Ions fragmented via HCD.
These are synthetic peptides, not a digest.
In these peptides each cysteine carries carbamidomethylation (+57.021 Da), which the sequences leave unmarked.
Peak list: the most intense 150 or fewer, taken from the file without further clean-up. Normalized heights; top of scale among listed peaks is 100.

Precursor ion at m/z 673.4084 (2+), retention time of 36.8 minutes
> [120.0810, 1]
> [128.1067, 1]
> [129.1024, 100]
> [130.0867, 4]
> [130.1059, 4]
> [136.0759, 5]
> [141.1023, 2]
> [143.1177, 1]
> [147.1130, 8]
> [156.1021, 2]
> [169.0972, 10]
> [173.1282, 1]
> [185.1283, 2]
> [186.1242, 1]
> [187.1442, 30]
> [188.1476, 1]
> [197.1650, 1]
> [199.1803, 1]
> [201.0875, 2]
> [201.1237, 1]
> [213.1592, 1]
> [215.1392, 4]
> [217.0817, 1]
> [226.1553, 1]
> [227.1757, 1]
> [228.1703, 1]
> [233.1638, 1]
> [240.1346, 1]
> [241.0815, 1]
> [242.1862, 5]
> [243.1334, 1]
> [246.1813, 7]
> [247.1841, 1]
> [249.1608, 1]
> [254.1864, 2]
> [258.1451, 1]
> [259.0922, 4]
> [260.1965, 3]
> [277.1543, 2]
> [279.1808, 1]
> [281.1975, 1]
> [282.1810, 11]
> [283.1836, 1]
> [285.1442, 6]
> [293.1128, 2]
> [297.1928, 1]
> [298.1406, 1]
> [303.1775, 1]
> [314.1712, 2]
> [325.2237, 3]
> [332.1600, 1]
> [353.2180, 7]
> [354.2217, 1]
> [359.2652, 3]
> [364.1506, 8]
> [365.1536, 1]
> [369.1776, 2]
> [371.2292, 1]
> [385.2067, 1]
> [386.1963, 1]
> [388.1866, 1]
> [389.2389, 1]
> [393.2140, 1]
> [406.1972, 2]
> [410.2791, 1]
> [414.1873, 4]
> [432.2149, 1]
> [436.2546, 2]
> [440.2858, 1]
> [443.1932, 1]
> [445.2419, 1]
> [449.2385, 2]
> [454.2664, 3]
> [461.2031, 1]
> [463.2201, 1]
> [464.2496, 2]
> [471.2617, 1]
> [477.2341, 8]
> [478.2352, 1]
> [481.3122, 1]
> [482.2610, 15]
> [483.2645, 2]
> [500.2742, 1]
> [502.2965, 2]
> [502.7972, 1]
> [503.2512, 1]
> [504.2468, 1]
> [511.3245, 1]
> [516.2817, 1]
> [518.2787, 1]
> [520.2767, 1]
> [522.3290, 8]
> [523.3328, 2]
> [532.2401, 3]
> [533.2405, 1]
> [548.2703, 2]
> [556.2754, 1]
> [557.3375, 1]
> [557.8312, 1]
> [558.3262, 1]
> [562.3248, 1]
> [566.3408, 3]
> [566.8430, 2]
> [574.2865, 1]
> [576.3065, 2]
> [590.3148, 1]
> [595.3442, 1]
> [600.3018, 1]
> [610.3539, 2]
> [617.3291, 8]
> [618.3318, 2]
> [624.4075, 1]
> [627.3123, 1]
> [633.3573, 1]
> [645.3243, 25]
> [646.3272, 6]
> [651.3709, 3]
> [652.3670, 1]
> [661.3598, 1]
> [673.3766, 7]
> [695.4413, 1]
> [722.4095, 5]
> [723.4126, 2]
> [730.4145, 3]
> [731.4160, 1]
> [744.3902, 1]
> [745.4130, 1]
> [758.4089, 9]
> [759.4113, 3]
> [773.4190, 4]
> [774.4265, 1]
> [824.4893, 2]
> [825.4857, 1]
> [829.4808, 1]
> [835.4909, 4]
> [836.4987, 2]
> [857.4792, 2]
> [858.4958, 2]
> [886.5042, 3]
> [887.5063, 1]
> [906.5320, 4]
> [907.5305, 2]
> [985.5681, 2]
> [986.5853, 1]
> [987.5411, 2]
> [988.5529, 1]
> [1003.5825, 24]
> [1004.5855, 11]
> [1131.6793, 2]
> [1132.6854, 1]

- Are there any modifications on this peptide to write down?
  No, none to report.

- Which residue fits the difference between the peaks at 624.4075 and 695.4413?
  Peak-to-peak difference 71.0338; matches alanine (A), residue mass 71.0371.

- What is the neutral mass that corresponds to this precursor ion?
  1344.802 Da, from (m/z − 1.00728) × 2.

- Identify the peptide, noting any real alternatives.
  1. TLKPAIAEYIVK	confident

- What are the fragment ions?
  147.1130 (y1); 246.1813 (y2); 359.2652 (y3); 522.3290 (y4); 651.3709 (y5); 722.4095 (y6); 835.4909 (y7); 906.5320 (y8); 1003.5825 (y9); 502.2965 (y9^2+); 1131.6793 (y10); 566.3408 (y10^2+); 215.1392 (b2); 440.2858 (b4); 511.3245 (b5); 624.4075 (b6); 695.4413 (b7); 824.4893 (b8); 129.1024 (y1-H2O); 130.0867 (y1-NH3); 228.1703 (y2-H2O); 633.3573 (y5-H2O); 985.5681 (y9-H2O); 557.3375 (y10-H2O^2+); 557.8312 (y10-NH3^2+); 325.2237 (b3-H2O); 187.1442 (a2); 282.1810 (internal PAI); 297.1928 (internal KPA); 314.1712 (internal IAE); 353.2180 (internal PAIA); 364.1506 (internal AEY); 385.2067 (internal AIAE); 388.1866 (internal EYI-H2O); 406.1972 (internal EYI); 410.2791 (internal LKPA); 477.2341 (internal IAEY); 482.2610 (internal PAIAE); 645.3243 (internal PAIAEY); 136.0759 (Y immonium); 130.1059 (y1-H2O isotope); 188.1476 (a2 isotope); 247.1841 (y2 isotope); 283.1836 (internal PAI isotope); 354.2217 (internal PAIA isotope); 365.1536 (internal AEY isotope); 478.2352 (internal IAEY isotope); 483.2645 (internal PAIAE isotope); 502.7972 (y9^2+ isotope); 523.3328 (y4 isotope); 566.8430 (y10^2+ isotope); 646.3272 (internal PAIAEY isotope); 723.4126 (y6 isotope); 825.4857 (b8 isotope); 836.4987 (y7 isotope); 907.5305 (y8 isotope); 1004.5855 (y9 isotope); 1132.6854 (y10 isotope)

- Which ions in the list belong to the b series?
  b2, b4, b5, b6, b7 and b8.

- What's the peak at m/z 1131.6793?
  Assignment for m/z 1131.6793: y10, i.e. the last 10 residues (KPAIAEYIVK), charge 1+.